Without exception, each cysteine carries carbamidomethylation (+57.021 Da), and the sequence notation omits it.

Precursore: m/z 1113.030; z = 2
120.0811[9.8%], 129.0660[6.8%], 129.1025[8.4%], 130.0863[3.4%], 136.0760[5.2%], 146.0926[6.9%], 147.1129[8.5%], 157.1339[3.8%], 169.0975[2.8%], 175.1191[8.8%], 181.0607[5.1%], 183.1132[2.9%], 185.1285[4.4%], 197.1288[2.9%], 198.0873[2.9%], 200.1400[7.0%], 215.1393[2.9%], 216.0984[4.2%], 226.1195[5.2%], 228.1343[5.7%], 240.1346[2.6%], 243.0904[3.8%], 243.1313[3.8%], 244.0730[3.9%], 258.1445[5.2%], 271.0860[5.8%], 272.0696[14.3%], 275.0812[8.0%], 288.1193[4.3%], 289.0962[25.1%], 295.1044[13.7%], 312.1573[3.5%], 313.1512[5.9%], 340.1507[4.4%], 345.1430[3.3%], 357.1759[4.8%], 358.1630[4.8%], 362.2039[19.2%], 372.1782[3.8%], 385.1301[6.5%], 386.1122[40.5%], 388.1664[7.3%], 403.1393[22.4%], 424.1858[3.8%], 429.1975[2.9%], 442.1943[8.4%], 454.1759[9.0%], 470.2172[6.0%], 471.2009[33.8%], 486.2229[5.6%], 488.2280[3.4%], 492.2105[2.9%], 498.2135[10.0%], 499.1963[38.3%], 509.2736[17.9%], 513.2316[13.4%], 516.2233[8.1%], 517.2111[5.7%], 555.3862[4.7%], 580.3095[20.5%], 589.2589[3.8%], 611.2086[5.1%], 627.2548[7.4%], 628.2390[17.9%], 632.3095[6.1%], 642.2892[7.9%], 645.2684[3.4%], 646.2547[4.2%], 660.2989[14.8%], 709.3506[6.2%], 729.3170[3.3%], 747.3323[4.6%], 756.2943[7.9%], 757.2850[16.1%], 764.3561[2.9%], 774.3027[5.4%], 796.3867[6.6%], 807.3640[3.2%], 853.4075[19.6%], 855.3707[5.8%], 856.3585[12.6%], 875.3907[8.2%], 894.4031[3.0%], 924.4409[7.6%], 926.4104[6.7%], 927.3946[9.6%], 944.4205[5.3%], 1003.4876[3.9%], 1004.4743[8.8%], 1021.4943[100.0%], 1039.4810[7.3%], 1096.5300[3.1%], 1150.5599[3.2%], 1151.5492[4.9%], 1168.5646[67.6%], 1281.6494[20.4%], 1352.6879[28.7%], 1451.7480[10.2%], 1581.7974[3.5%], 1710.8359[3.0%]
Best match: QCNIEEVAIFPAGSEAFSQK
Reliability: near certain, 99%
PTMs: only the fixed ones
Calculated monoisotopic mass: 2224.0470 Da
Matched intensity: 79%
Bond coverage: 17 of 19
Protein: hydroxymethylglutaryl-CoA lyase (LOC118274250, A0A9R0DC11)
Taxon: Spodoptera frugiperda
Residues the ladder does not order: Q1-C2, S18-Q19
Interpreted peaks: 120.0811 imm. F, 129.0660 int AG, 129.1025 y1-H2O, 130.0863 y1-NH3, 147.1129 y1, 157.1339 int AI-CO, 169.0975 int PA, 185.1285 int AI, 198.0873 int SQ-H2O, 200.1400 int NI-CO, 216.0984 int SQ, 226.1195 int PAG, 228.1343 int NI, 258.1445 y2-NH3, 271.0860 b2-H2O, 272.0696 b2-NH3, 275.0812 int CN, 288.1193 int SEA, 289.0962 b2, 313.1512 int PAGS, 340.1507 int EEV-H2O, 345.1430 int AGSE, 357.1759 int NIE, 358.1630 int EEV, 362.2039 y3, 372.1782 int IEE, 385.1301 b3-H2O, 386.1122 b3-NH3, 388.1664 int CNI, 403.1393 b3, 429.1975 int EEVA, 442.1943 int PAGSE, 486.2229 int NIEE, 488.2280 a4, 498.2135 b4-H2O, 499.1963 b4-NH3, 509.2736 y4, 513.2316 int PAGSEA, 516.2233 b4, 517.2111 int CNIE, 580.3095 y5, 627.2548 b5-H2O, 628.2390 b5-NH3, 645.2684 b5, 709.3506 y6, 756.2943 b6-H2O, 757.2850 b6-NH3, 774.3027 b6, 796.3867 y7, 853.4075 y8, 855.3707 b7-H2O, 856.3585 b7-NH3, 924.4409 y9, 926.4104 b8-H2O, 927.3946 b8-NH3, 944.4205 b8, 1003.4876 y10-H2O, 1004.4743 y10-NH3, 1021.4943 y10, 1039.4810 b9-H2O, 1150.5599 y11-H2O, 1151.5492 y11-NH3, 1168.5646 y11, 1281.6494 y12, 1352.6879 y13, 1451.7480 y14

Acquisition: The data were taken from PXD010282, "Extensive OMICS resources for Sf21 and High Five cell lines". The study covers Spodoptera frugiperda and Trichoplusia ni. Experimental condition: strain: Sf21; material: cells; extract: tryptic peptides, high pH reversed-phase prefractionated; method: MaxQuant Andromeda peak list, HCD FTMS. Proteolytic enzyme: trypsin. These are deconvoluted peaks, so an ion of higher charge, the precursor included, can appear at its 1+ m/z.